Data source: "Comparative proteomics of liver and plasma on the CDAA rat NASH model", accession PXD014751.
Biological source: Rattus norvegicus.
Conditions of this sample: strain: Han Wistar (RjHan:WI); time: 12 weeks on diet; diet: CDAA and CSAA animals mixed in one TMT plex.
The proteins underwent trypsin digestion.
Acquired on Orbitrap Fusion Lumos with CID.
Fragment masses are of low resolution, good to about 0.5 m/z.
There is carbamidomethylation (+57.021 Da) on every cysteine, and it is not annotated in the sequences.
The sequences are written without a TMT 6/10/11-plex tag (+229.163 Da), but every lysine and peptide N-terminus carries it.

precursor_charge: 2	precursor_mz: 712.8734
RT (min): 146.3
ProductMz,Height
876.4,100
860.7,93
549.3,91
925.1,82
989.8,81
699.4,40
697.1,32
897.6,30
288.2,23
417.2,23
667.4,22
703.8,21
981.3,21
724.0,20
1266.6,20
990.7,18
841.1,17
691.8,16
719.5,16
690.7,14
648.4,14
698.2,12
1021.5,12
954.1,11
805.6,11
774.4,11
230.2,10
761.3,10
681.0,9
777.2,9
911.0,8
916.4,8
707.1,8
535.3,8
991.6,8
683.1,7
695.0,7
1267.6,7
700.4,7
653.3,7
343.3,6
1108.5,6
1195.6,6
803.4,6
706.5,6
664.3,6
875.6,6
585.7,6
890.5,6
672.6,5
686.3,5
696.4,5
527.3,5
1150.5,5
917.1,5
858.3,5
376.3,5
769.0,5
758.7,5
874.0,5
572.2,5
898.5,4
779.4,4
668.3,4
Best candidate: SSMILDICTR
Match confidence: 99%
Calculated mass: 1423.7366 Da | Error: -3.1 ppm | Explained intensity: 26% | Bond coverage: 6 of 9 | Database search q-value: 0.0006 | Protein match: Complement C3 (C3, P01026) | Order not shown by the fragments: I7-R10
Peak assignments: y_4 (549.3) | y_5 (664.3) | y_6 (777.2) | y_7 (890.5) | y_8 (1021.5) | y_9 (1108.5) | b_3 (535.3) | b_4 (648.4) | b_5 (761.3) | b_6 (876.4) | a_2 (376.3) | precursor-H2O 2+ (703.8)